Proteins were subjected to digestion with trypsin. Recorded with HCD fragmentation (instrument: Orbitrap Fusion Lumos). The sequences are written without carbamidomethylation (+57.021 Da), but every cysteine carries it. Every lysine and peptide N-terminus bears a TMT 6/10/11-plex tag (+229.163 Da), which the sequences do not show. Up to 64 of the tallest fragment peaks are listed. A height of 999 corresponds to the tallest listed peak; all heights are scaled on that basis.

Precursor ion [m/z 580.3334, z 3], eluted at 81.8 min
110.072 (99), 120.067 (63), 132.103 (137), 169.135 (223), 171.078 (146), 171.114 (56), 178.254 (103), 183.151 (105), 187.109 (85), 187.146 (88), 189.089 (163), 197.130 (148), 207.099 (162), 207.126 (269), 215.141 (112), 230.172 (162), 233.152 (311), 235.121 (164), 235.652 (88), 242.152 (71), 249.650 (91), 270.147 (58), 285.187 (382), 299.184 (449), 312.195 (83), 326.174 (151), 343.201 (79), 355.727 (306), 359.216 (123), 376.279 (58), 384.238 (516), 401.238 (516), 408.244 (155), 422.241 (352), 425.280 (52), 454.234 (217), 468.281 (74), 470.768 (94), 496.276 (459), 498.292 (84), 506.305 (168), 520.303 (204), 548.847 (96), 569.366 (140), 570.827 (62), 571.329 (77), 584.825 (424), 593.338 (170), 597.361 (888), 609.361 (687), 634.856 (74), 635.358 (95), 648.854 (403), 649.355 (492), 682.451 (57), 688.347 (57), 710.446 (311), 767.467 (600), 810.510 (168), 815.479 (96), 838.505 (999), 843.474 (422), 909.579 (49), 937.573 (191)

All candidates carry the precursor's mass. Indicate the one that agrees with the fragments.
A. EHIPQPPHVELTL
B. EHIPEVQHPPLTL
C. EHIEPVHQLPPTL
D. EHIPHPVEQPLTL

Option D. Tally of matched b and y ions: 5 for A, 6 for B, 5 for C and 11 for D.

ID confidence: very high, 99%
Assignments: {"110.072": "immonium H", "132.103": "y1", "215.141": "y2-H2O", "230.172": "whole tag", "233.152": "y2", "312.195": "internal PLT", "326.174": "internal PVE", "359.216": "b1", "422.241": "b5++", "425.280": "y4-H2O", "454.234": "internal PVEQ", "468.281": "a2", "470.768": "b6++", "496.276": "b2", "520.303": "b7++", "584.825": "b8++", "609.361": "b3", "648.854": "b9++", "649.355": "b9++ M+1", "688.347": "internal PHPVEQ", "815.479": "a5", "843.474": "b5"}